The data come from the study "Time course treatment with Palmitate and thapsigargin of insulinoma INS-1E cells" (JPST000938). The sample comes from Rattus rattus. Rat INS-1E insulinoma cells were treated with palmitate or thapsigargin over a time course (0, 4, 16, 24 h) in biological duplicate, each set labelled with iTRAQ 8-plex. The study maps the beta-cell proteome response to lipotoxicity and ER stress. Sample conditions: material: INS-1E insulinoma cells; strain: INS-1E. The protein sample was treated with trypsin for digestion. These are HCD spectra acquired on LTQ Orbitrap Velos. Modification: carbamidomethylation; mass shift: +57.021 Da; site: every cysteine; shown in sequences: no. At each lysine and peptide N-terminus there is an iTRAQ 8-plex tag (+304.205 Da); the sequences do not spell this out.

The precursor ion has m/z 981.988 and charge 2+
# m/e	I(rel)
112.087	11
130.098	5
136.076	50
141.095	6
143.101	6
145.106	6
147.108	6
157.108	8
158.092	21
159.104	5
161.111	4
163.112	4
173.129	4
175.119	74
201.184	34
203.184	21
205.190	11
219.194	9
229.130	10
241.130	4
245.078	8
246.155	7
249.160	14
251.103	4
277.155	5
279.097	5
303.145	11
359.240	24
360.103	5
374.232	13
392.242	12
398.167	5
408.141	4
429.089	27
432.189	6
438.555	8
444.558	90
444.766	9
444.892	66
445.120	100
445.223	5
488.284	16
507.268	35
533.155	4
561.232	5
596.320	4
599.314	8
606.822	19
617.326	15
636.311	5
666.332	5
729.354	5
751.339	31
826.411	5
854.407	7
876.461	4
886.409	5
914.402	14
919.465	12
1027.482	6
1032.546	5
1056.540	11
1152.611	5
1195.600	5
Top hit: SDEDYLYREELAR [99%]
Intensity explained: 43%; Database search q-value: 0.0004
Fragment matches:
112.087 imm(R-17)
136.076 imm(Y)
157.108 y1-18
158.092 y1-17
175.119 y1
229.130 y2-17
246.155 y2
359.240 y3
360.103 internal-DED
392.242 b1
408.141 internal-EDY
488.284 y4
507.268 b2
596.320 internal-YLYR
599.314 y5-18
606.822 y9^2+
617.326 y5
636.311 b3
729.354 b9-18^2+
751.339 b4
886.409 b12-17^2+
914.402 b5
919.465 y7-17
1027.482 b6
1032.546 y8-17
1195.600 y9-17